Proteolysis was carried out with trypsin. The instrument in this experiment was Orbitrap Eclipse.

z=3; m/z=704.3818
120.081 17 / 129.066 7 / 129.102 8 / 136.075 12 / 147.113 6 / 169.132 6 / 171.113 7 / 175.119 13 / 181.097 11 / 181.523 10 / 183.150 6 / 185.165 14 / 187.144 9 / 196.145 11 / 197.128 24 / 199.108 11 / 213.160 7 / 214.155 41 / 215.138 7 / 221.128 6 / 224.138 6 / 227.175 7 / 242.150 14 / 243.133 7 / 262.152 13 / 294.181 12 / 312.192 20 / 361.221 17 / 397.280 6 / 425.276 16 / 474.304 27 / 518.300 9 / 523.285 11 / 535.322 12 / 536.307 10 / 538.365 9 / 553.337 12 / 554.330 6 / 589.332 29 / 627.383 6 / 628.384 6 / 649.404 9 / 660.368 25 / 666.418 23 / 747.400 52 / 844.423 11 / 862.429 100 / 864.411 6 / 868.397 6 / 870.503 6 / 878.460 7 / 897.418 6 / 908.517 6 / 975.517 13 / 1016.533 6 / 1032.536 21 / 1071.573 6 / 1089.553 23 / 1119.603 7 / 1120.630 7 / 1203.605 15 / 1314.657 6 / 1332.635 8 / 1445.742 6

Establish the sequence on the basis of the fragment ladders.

Neutral mass 2110.124 Da (precursor m/z 704.3818, 3+).

y series (read from the C-terminus; start 19.018, water plus a proton):
y1 175.119: +156.101 = R
y2 262.152: +87.033 = S
y3 361.221: +99.069 = V
y4 474.304: +113.083 = L/I
y5 589.332: +115.028 = D
y6 660.368: +71.036 = A
y7 747.400: +87.032 = S
y8 862.429: +115.029 = D
y9 975.517: +113.088 = L/I
y10 1032.536: +57.019 = G
y11 1089.553: +57.017 = G
y12 1203.605: +114.052 = N
y13 1332.635: +129.030 = E
Gap from the last y ion to MH+: 778.50 = an unread stretch

The b-ion series, read from the N-terminus, with a start of 1.007 (one proton):
b2 242.150: +241.143 = tentatively L/I + Q, order unknown
b? 553.337: +311.187 = an unread stretch
b? 666.418: +113.081 = L/I

Given the precursor mass, the b ion at 666.418 and the y ion at 1332.635 break bonds that are 113.09 apart: L/I

Combined: {241.143}{311.187}LLENGGLDSADLVSR. These steps give only the mass of each gap. L stands for leucine or isoleucine, which have the same mass.

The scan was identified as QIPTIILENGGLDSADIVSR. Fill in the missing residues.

QI accounts for the 241.143 gap (calc. 241.143).
PTI accounts for the 311.187 gap (calc. 311.185).
Whole peptide: calculated 2110.127 Da, measured 2110.124.

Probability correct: 0.99
What each peak is: y1 at 175.119; y2 at 262.152; y3 at 361.221; y4 at 474.304; y5 at 589.332; y6 at 660.368; y7 at 747.400; y8 at 862.429; y9 at 975.517; y10 at 1032.536; y11 at 1089.553; y12 at 1203.605; y13 at 1332.635; y14 at 1445.742; b2 at 242.150; b5 at 553.337; b6 at 666.418; y8-H2O at 844.423; y17-NH3^2 at 878.460; b2-H2O at 224.138; b5-H2O at 535.322; b5-NH3 at 536.307; b6-NH3 at 649.404; b11-NH3 at 1119.603; a2 at 214.155; GL internal at 171.113; PT-H2O internal at 181.097; IV-CO internal at 185.165; TI-CO internal at 187.144; TI-H2O internal at 197.128; PT internal at 199.108; IV internal at 213.160; TI internal at 215.138; II internal at 227.175; LE internal at 243.133; IPT-H2O internal at 294.181; IPT internal at 312.192; IPTI internal at 425.276; PTIIL internal at 538.365